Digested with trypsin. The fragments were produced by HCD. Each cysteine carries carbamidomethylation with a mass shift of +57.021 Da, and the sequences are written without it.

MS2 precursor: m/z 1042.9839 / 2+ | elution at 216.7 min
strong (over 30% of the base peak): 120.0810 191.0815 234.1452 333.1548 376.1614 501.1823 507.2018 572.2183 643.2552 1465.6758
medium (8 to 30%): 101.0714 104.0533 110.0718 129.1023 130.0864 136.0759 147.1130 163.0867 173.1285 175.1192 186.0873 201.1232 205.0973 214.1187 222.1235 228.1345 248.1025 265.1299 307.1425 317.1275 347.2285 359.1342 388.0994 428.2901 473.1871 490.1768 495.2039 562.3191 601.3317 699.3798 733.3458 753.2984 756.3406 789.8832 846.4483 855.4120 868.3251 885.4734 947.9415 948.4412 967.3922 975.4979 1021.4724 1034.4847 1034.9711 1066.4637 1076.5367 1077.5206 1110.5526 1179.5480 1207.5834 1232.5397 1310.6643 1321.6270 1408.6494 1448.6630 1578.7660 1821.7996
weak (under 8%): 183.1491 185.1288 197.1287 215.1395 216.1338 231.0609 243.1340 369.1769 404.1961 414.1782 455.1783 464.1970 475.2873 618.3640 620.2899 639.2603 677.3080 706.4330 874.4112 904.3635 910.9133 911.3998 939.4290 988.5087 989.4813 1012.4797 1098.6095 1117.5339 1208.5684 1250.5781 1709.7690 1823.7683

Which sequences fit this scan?
[Carbamyl]-FGQMLGSNMTEFHSQISK [high, 99%]

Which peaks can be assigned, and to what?
147.1130	y1
234.1452	y2
347.2285	y3
475.2873	y4
562.3191	y5
699.3798	y6
846.4483	y7
975.4979	y8
1076.5367	y9
1207.5834	y10
1321.6270	y11
1408.6494	y12
1465.6758	y13
733.3458	y13(2+)
1578.7660	y14
789.8832	y14(2+)
947.9415	y17(2+)
191.0815	b1
248.1025	b2
376.1614	b3
507.2018	b4
620.2899	b5
677.3080	b6
129.1023	y1-H2O
130.0864	y1-NH3
216.1338	y2-H2O
910.9133	y16-NH3(2+)
939.4290	y17-NH3(2+)
359.1342	b3-NH3
490.1768	b4-NH3
163.0867	a1
173.1285	internal IS-CO
186.0873	internal GQ
201.1232	internal IS
317.1275	internal GQM
414.1782	internal EFH
101.0714	imm(Q)
104.0533	imm(M)
110.0718	imm(H)
120.0810	imm(F)
948.4412	y17(2+) 13C